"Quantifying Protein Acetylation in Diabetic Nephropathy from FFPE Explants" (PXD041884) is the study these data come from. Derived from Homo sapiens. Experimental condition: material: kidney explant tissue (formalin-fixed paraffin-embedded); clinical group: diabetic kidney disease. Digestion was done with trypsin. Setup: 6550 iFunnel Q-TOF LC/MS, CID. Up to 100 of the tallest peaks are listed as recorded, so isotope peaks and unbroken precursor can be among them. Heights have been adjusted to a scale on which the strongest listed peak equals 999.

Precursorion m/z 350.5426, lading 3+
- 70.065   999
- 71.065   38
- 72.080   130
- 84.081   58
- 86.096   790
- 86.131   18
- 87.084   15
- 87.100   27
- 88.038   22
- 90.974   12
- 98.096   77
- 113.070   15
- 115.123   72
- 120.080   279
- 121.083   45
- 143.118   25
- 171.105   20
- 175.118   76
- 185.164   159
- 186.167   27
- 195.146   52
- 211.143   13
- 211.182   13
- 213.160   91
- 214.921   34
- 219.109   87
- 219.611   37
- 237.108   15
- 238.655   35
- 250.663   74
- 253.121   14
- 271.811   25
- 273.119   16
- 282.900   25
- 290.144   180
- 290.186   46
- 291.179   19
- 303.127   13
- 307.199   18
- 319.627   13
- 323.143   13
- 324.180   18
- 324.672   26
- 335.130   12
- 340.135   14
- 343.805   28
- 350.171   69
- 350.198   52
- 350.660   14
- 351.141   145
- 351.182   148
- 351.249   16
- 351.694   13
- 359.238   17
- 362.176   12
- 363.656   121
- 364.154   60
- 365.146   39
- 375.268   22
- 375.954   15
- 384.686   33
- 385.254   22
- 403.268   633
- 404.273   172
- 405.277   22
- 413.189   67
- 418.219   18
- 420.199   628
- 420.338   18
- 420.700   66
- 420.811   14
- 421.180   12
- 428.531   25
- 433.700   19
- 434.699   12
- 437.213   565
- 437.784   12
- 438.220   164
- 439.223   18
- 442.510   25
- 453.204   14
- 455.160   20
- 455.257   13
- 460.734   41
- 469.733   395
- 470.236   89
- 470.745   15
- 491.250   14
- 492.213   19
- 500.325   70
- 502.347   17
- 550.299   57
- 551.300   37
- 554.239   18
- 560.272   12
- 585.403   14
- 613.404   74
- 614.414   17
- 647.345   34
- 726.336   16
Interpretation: K(me)FLPLFDR, probability 0.90
Mods: methylation on K1 | Elemental formula: C52H80N12O11 | Calculated mass: 1048.6070 Da | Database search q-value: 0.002 | Observed mass: 1048.606 Da | Residues whose order the peaks leave open: K1-F2
What each peak is: y1 +R 175.118, y2 +D 290.144, y3 +F 437.213, y3++ 219.109, y4 +L 550.299, y5 +P 647.345, y5++ 324.180, b2 +K(me)F 290.186, b3 +L 403.268, b4 +P 500.325, b4++ 250.663, b5 +L 613.404, y2-NH3 273.119, b3-H2O 385.254, a1 115.123, a3 375.268, internal-LP 211.143, P immonium 70.065, L/I immonium 86.096, D immonium 88.038, F immonium 120.080, L/I immonium 13C 87.100, F immonium 13C 121.083, y3++ 13C 219.611, b3 13C 404.273, b3 13C2 405.277, y3 13C 438.220, y3 13C2 439.223, y4 13C 551.300